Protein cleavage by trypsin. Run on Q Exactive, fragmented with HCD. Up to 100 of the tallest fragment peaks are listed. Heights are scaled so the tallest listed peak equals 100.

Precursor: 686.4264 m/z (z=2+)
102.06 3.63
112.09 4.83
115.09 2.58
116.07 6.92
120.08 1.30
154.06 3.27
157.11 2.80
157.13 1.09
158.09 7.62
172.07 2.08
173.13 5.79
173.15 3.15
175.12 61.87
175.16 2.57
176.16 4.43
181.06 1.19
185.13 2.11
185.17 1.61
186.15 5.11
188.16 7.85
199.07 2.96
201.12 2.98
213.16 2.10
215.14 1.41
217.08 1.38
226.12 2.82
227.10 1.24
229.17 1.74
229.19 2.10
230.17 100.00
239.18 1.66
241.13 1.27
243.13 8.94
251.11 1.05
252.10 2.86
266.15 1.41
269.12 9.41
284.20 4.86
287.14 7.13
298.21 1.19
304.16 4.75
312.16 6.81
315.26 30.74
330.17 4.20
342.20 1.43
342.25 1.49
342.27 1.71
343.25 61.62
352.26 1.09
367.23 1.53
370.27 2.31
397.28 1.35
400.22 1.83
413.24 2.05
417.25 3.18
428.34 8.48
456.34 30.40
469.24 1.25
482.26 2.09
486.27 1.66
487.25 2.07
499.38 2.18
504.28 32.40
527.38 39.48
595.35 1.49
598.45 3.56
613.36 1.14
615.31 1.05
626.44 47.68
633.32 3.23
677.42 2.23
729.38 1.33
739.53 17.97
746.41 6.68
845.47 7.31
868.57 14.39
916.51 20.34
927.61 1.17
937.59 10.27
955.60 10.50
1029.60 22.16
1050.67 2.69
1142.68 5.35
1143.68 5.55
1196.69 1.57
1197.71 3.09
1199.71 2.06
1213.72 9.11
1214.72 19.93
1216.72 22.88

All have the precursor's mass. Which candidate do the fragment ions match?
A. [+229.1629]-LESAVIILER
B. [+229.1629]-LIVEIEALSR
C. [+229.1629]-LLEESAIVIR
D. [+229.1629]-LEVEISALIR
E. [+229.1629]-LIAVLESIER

Choice E, [+229.1629]-LIAVLESIER.

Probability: 99%
Assigned peaks: intact tag at 230.17 | y1 at 175.12 | b1 at 343.25 | b4 at 626.44 | b3 at 527.38 | y4 at 504.28 | a1 at 315.26 | b2 at 456.34 | y9 at 1029.60 | y8 at 916.51 | b5 at 739.53 | b6 at 868.57 | b7 at 955.60 | b7-18 at 937.59 | internal-LE at 243.13 | a2 at 428.34 | y1-17 at 158.09 | y7 at 845.47 | y2-17 at 287.14 | internal-LES-18 at 312.16 | y6 at 746.41 | internal-SI-28 at 173.13 | internal-IAV at 284.20 | imm. R-17 at 112.09 | y2 at 304.16 | internal-LES at 330.17 | imm. E at 102.06 | a4 at 598.45 | y5 at 633.32 | y3 at 417.25 | internal-SI at 201.12 | internal-ES-18 at 199.07 | y1-18 at 157.11 | b8-18 at 1050.67 | precursor-18(2+) at 677.42 | a3 at 499.38 | internal-IA at 185.13 | internal-VL at 213.16 | y4-17 at 487.25 | internal-AVLE at 413.24 | y3-17 at 400.22 | y4-18 at 486.27 | internal-VL-28 at 185.17 | internal-VLE at 342.20 | internal-LE-28 at 215.14 | internal-ES at 217.08 | internal-IAVL at 397.28 | y6-17 at 729.38 | a7 at 927.61 | internal-IA-28 at 157.13 | y5-18 at 615.31